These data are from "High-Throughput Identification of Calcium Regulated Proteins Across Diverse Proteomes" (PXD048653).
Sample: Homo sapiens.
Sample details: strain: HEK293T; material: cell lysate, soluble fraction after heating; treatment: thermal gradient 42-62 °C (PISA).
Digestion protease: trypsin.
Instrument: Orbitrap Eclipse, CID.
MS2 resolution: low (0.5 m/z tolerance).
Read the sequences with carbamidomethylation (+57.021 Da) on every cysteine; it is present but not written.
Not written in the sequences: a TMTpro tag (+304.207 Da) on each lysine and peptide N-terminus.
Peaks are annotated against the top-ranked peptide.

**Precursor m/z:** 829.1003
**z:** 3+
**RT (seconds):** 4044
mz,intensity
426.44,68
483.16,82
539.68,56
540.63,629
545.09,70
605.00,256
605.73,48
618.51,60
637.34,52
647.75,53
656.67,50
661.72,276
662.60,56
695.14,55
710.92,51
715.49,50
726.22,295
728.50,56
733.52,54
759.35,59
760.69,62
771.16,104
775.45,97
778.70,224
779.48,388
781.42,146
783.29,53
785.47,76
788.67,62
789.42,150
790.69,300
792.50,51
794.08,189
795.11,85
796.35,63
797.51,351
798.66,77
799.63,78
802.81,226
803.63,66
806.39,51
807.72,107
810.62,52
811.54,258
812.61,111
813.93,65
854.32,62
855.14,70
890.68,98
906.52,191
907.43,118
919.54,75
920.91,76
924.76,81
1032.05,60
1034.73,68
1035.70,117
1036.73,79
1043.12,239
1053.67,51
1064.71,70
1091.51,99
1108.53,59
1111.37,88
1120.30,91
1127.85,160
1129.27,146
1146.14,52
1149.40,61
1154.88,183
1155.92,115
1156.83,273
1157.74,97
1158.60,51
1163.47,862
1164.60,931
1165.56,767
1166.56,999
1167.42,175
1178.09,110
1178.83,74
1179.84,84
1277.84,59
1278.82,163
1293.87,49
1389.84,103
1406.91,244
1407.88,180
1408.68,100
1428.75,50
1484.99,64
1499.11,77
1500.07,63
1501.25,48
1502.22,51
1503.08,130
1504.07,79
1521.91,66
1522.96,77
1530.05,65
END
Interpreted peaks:
618.51 → y5
778.70 → y6 +C
906.52 → y7 +Q
1035.70 → y8 +E
1164.60 → y9 +E
1277.84 → y10 +L
1406.91 → y11 +E
1521.91 → y12 +D
483.16 → b3^2 +NKI
540.63 → b4^2 +D
605.00 → b5^2 +E
661.72 → b6^2 +L
726.22 → b7^2 +E
790.69 → b8^2 +E
907.43 → y7 isotope
1036.73 → y8 isotope
1165.56 → y9 isotope
1407.88 → y11 isotope
1522.96 → y12 isotope
Putative peptide: NKIDELEEQCSEINR
Match confidence: 99%
Modifications: only the fixed ones
Formula: C91[13C]14H175N25[15N]4O37S
Theoretical neutral mass: 2484.2775 Da
Bonds covered: 8 of 14
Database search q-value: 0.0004
Source protein: Homer protein homolog 2 (HOMER2, Q9NSB8)
Organism: Homo sapiens
Residues the ladder does not order: N1-I3, S11-R15